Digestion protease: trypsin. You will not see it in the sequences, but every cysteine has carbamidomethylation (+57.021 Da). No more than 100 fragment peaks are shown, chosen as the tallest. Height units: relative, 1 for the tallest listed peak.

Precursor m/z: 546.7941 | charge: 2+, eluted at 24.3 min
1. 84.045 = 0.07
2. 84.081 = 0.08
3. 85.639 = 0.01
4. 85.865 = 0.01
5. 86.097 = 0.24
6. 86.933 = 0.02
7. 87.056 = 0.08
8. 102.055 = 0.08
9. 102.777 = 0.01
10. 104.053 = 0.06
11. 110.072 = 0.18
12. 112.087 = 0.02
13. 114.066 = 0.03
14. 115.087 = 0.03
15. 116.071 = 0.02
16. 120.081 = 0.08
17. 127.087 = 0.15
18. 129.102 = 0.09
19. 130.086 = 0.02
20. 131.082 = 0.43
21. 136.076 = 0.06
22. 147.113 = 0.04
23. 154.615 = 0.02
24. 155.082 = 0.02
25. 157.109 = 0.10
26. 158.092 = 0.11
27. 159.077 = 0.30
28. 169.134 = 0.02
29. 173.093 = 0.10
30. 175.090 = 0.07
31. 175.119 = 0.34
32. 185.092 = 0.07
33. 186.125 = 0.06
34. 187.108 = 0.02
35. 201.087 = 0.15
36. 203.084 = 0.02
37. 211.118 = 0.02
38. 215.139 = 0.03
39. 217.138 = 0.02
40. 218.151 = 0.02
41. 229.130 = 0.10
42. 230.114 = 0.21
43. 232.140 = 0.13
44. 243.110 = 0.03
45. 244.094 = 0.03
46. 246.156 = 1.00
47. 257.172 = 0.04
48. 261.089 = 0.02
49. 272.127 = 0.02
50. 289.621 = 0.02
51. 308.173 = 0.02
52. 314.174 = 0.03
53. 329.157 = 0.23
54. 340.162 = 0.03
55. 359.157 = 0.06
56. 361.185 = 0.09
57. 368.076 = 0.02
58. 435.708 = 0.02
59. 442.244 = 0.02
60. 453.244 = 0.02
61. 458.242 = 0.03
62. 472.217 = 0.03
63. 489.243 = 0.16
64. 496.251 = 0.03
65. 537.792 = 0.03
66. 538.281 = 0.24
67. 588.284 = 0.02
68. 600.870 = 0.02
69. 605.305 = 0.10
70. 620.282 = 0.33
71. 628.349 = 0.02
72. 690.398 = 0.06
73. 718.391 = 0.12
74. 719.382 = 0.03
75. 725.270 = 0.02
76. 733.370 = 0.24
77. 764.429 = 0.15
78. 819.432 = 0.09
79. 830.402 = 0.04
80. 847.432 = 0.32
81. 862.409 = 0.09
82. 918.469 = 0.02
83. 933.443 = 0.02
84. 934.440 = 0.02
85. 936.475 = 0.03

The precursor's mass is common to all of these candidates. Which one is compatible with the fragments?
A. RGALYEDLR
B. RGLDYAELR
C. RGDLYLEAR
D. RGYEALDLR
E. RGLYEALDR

C
Totals of matched b and y ions: 3 for A, 5 for B, 10 for C, 3 for D and 3 for E.

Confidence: 99%
Peaks accounted for:
84.045 → Imm-E-H2O
86.097 → Imm-L/I
102.055 → Imm-E
112.087 → Imm-R-NH3
136.076 → Imm-Y
157.109 → y1-H2O
158.092 → y1-NH3
173.093 → internal EA-CO
175.119 → y1
201.087 → internal EA
229.130 → y2-NH3
246.156 → y2
314.174 → internal LEA
329.157 → b3
442.244 → b4
537.792 → precursor-H2O^2+
538.281 → precursor-NH3^2+
588.284 → b5-NH3
605.305 → b5
690.398 → a6
718.391 → b6
764.429 → y6
819.432 → a7
830.402 → b7-NH3
847.432 → b7
918.469 → b8
936.475 → y8
Looks chimeric with: SAAELMQEGR [z=2] - b2 159.077, b3 230.114, y2 232.140, b4 359.157, y3 361.185, y4 489.243, y5 620.282, y6 733.370, y7 862.409, y8 933.443